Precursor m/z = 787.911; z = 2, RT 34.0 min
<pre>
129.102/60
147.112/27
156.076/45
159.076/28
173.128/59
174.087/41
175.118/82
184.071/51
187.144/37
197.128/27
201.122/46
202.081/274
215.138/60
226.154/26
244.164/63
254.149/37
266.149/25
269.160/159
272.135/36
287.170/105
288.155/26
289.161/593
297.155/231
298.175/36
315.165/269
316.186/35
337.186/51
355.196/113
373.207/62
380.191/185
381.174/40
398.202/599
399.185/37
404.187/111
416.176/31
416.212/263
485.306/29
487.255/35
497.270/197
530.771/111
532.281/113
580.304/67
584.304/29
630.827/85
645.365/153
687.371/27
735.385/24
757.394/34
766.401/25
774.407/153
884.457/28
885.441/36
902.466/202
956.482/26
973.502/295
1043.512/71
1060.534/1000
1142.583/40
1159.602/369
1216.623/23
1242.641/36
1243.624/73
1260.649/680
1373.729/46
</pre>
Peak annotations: 175.12 [y1+], 289.16 [y2+], 404.19 [y3+], 532.28 [y4+], 645.37 [y5+], 774.41 [y6+], 902.47 [y7+], 973.50 [y8+], 487.26 [y8++], 1060.53 [y9+], 530.77 [y9++], 1159.60 [y10+], 580.30 [y10++], 1260.65 [y11+], 630.83 [y11++], 1373.73 [y12+], 687.37 [y12++], 202.08 [b2+], 315.17 [b3+], 416.21 [b4+], 272.14 [y2-NH3+], 884.46 [y7-H2O+], 885.44 [y7-NH3+], 956.48 [y8-NH3+], 1043.51 [y9-NH3+], 1142.58 [y10-NH3+], 1242.64 [y11-H2O+], 1243.62 [y11-NH3+], 184.07 [b2-H2O+], 297.16 [b3-H2O+], 398.20 [b4-H2O+], 497.27 [b5-H2O+], 584.30 [b6-H2O+], 174.09 [a2+], 287.17 [a3+], 159.08 [int. SA], 173.13 [int. TV-CO], 187.14 [int. TI-CO], 197.13 [int. TI-H2O], 201.12 [int. TV], 215.14 [int. TI], 288.16 [int. TVS], 298.18 [int. TIT-H2O], 316.19 [int. TIT], 416.18 [int. SAQE]
Rank 1: [Carbamyl]-GTITVSAQELKDNR (confident)
PTMs: carbamylation on the N-terminus
Chemical formula: C64H111N21O25
Explained intensity: 87%
From protein: Copine-1 (CPNE1, Q99829)
Protein's organism: Homo sapiens
Neutral mass: 1573.807 Da
Order not fixed by the main ion series: G1-T2

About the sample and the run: The analysed material came from Homo sapiens. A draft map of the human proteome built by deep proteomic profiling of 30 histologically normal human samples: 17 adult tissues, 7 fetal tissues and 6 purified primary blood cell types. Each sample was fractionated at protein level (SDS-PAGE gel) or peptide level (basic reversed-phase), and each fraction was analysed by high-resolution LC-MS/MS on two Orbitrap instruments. Sample conditions: clinical group: histologically normal; time: fetal; material: testis; extract: basic reversed-phase peptide fractionation; method: basic reversed-phase fractionation, LTQ Orbitrap Elite; fraction: 27. Digest: trypsin. MS/MS fragmentation: HCD.